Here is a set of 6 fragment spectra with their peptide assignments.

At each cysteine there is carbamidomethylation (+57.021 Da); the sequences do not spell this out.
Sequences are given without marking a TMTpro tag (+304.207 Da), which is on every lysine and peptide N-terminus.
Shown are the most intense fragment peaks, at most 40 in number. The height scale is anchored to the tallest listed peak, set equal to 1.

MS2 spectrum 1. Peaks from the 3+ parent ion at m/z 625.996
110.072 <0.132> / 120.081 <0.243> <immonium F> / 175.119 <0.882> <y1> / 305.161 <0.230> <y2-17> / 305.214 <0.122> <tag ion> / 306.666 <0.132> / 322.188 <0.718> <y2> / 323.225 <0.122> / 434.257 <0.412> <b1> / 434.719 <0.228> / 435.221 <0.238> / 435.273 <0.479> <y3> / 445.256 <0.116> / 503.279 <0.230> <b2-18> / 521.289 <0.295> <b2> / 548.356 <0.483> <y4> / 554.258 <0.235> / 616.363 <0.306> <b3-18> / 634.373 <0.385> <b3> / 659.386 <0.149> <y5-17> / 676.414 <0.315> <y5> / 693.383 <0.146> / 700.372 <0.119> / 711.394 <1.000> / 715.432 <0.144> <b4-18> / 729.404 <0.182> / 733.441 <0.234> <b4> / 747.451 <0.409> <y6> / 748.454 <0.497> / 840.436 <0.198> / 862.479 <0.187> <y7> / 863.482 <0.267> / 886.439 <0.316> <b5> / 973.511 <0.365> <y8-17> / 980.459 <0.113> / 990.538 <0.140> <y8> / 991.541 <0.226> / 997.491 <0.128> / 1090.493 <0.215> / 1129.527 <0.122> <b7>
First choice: ESLVEQDAQLLFR, carrying an aluminium ion in place of three protons (+23.958 Da) at an undetermined site
Certainty: probable

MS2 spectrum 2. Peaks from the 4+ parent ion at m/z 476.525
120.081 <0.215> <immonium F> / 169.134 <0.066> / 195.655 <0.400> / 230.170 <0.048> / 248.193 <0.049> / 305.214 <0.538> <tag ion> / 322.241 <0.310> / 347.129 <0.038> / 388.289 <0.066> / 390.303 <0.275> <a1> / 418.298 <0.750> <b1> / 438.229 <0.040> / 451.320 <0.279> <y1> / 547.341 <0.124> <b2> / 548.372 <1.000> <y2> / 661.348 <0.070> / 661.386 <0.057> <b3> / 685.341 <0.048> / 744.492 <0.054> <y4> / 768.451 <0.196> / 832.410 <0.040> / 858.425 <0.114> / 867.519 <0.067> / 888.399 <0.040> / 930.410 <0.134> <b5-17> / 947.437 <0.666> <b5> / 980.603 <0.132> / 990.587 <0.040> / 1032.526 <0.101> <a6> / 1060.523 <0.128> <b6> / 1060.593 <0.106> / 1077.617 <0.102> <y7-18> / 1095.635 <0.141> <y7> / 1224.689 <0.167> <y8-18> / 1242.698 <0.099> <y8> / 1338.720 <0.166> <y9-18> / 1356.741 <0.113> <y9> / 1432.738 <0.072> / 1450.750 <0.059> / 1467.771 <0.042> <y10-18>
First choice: IENFDLVPVPK with an aluminium ion in place of three protons (+23.958 Da) (unlocalised)
Certainty: probable

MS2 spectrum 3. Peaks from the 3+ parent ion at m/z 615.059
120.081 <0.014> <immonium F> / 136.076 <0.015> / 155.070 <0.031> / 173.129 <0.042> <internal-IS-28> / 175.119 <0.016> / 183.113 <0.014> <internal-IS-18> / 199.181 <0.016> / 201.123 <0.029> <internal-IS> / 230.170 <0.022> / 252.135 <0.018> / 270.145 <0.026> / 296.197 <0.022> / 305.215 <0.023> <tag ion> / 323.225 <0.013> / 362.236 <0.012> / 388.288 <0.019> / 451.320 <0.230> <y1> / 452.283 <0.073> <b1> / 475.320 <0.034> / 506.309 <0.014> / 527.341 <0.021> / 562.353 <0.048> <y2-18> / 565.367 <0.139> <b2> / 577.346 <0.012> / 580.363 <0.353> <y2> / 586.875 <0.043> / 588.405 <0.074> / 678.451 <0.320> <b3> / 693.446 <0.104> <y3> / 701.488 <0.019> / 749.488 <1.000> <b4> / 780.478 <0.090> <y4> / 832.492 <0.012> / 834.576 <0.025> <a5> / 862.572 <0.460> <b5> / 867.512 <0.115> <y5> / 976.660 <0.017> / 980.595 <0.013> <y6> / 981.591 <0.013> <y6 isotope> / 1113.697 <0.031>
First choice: FLLAIISSLEK via the M+1 peak
Certainty: confident
PTMs: only the fixed ones

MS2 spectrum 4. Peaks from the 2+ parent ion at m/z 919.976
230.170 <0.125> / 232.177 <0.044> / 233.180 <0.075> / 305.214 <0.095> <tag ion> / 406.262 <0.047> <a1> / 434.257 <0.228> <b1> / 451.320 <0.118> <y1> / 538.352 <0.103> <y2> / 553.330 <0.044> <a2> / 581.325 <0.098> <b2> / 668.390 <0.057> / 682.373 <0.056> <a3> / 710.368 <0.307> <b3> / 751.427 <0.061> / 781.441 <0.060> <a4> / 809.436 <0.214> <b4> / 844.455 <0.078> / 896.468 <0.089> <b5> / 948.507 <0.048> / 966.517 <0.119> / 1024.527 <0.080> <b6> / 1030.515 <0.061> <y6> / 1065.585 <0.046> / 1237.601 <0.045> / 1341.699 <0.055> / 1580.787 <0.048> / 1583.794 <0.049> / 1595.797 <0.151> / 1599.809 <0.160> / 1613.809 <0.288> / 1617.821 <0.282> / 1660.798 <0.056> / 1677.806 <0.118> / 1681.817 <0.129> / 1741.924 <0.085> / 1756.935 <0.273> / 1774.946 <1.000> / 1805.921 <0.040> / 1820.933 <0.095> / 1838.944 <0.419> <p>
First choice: EFEVSQM(+31.99)NSK
Certainty: probable
PTMs: dioxidation on M7

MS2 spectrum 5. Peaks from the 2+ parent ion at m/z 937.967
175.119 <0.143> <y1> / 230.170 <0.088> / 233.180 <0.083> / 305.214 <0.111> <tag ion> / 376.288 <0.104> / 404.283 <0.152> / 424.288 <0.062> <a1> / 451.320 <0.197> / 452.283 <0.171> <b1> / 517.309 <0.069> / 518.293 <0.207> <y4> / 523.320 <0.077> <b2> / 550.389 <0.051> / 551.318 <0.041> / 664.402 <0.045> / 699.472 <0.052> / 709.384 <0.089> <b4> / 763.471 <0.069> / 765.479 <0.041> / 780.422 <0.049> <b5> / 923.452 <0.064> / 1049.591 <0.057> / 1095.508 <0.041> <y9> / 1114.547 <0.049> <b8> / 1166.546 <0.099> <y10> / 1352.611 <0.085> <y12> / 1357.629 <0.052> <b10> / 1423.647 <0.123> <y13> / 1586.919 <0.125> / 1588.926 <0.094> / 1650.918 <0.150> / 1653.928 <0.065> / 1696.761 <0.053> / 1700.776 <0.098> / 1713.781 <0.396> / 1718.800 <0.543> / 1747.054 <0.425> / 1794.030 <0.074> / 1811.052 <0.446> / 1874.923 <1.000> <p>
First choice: FAGEAGNYQDTIQ(+0.98)R
Certainty: probable
PTMs: deamidation on Q13

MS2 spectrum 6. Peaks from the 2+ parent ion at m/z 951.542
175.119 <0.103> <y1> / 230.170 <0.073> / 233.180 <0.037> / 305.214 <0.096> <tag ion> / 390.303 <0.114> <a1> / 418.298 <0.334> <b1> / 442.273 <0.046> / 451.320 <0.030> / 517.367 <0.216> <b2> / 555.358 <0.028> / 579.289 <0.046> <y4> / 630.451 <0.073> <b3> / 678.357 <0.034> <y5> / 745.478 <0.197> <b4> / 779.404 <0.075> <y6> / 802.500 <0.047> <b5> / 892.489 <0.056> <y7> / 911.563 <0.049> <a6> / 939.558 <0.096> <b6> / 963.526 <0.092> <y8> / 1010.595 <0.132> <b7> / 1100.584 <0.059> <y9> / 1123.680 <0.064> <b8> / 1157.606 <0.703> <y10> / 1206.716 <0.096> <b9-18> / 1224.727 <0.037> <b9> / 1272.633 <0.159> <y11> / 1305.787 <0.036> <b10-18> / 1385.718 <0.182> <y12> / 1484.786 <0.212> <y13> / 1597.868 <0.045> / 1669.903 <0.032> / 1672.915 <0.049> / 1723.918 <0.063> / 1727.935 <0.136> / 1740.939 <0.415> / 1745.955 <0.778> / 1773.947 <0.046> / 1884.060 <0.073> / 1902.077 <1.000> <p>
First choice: LVIN(+0.98)GHAITVFQER
Certainty: confident
PTMs: deamidation on N4

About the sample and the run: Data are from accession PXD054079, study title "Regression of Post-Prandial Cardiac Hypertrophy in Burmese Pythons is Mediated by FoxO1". Sample: Python bivittatus. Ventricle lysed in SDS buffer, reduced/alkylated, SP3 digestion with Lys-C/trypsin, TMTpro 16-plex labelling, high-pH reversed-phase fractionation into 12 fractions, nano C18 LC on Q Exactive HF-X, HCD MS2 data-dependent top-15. Cleavage enzyme: trypsin. Analysis was carried out on Q Exactive HF-X. Where isotope peaks gave a fragment's charge, it was converted to its singly charged m/z.